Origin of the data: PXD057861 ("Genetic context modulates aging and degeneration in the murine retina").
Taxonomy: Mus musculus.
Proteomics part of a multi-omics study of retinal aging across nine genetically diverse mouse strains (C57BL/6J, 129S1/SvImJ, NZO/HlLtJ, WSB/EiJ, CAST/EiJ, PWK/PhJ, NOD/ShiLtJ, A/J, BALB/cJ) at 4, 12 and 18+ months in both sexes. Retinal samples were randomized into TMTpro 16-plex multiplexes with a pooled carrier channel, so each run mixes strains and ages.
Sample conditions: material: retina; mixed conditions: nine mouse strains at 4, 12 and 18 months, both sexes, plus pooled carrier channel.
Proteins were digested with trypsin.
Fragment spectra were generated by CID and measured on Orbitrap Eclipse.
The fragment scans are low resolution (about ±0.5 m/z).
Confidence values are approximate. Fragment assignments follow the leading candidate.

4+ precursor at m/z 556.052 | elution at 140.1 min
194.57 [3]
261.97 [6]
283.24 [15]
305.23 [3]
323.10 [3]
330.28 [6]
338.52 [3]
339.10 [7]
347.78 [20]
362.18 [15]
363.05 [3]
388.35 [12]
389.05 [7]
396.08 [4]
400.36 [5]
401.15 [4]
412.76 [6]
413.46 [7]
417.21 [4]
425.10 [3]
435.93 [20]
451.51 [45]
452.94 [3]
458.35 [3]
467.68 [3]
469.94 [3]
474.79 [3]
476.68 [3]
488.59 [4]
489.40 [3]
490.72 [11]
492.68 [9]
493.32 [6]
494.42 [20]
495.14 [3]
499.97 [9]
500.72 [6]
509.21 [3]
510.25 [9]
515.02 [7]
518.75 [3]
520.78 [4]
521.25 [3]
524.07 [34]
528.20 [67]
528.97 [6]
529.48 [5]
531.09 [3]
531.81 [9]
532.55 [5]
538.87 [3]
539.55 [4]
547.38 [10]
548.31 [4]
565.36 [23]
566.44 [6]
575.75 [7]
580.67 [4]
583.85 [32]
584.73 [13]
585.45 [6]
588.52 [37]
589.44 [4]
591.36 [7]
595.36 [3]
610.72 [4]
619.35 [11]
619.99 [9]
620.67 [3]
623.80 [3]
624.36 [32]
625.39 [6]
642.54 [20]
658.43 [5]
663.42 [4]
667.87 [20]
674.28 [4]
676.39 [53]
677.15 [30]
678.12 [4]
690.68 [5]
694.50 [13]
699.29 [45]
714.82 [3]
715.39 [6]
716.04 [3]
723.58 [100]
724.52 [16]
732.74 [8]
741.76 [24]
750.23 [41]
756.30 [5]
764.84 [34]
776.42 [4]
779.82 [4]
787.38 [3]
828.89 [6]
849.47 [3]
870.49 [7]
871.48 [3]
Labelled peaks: y1+ 451.51; y2+ 565.36; y2++ 283.24; y3+ 694.50; y3++ 347.78; y7++ 583.85; y8++ 619.35; y9++ 676.39; y10++ 750.23; b1+ 362.18; b3+ 624.36; b4+ 723.58; b5+ 870.49; b5++ 435.93; b7++ 528.20; b9++ 642.54; b10++ 699.29; b11++ 764.84; y2-H2O+ 547.38; b1+ isotope 363.05; y2-H2O+ isotope 548.31; y2+ isotope 566.44; b3+ isotope 625.39; b4+ isotope 724.52; b5+ isotope 871.48
ID: (+304.21)-GFDVFNALDLMENK(+304.21) [confident]
Elemental formula: C88[13C]14H159N19[15N]4O29S
Share of listed intensity explained: 56%
Cleavages seen: 11 of 13
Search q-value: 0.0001
Observed mass: 2220.179 Da